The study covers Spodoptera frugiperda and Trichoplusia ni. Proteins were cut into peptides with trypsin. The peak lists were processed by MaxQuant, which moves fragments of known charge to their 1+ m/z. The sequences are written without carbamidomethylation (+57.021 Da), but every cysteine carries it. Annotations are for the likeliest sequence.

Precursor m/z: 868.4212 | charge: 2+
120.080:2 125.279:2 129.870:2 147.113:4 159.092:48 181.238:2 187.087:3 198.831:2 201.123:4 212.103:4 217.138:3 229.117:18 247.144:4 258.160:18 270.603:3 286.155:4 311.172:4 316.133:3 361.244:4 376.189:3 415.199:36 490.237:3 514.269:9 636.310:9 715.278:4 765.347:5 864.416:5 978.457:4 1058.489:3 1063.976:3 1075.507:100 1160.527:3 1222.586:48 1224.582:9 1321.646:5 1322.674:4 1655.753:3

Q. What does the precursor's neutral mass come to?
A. First m/z − 1.00728, then × 2: 1734.828 Da.

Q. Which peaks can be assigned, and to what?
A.
m/z 120.080: imm F
m/z 147.113: y1
m/z 159.092: imm W
m/z 201.123: a2
m/z 212.103: internal PN
m/z 229.117: b2
m/z 247.144: internal VF
m/z 258.160: internal WV-CO
m/z 286.155: internal WV
m/z 311.172: internal PNV
m/z 316.133: internal EW
m/z 361.244: y3
m/z 415.199: b3
m/z 514.269: b4
m/z 636.310: y5
m/z 715.278: internal PNVECD
m/z 765.347: y6
m/z 864.416: y7
m/z 978.457: y8
m/z 1058.489: y9-NH3
m/z 1075.507: y9
m/z 1222.586: y10
m/z 1321.646: y11

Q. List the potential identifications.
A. VEWVFPNVECDTLK, confident, 99%

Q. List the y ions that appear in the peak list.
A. y1, y3, y5, y6, y7, y8, y9, y10 and y11.

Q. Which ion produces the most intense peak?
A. Peak at m/z 1075.507, assigned y9: the last 9 residues (PNVECDTLK), charge 1+.